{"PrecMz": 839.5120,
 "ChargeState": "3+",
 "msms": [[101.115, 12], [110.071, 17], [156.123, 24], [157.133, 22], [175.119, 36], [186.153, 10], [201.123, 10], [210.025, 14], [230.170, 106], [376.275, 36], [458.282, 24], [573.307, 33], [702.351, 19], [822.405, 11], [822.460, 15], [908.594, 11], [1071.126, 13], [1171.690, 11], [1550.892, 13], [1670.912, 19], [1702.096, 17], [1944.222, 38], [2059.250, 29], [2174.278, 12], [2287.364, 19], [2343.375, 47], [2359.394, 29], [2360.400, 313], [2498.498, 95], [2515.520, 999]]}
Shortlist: {"[TMT6plex]-LDDEIAQK[TMT6plex]NNALK[TMT6plex]K[TMT6plex]": "90%"}
Mods: a TMT 6/10/11-plex tag on the N-terminus, a TMT 6/10/11-plex tag on K8, a TMT 6/10/11-plex tag on K13 and a TMT 6/10/11-plex tag on K14
Chemical formula: C100[13C]16H198N24[15N]4O32
Precursor mass error: -0.1 ppm
Matched intensity: 17%
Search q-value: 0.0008
Protein match: Myosin-11 (MYH11, P35749)
Position in protein: 1099-1112
Protein's organism: Homo sapiens
Stretches of unproven order: A6-A11, L12-K13
Peak annotations: 230.17 [whole tag] | 376.28 [y1] | 458.28 [b2] | 573.31 [b3] | 702.35 [b4] | 1071.13 [b13++] | 1670.91 [b11] | 1702.10 [y9] | 1944.22 [y11] | 2059.25 [y12] | 2174.28 [y13]

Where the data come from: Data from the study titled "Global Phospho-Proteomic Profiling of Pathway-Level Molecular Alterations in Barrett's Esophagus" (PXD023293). Source species: Homo sapiens. Proteins were digested with trypsin. Mass spectrometer: Q Exactive HF-X. Where isotope peaks gave a fragment's charge, it was converted to its singly charged m/z.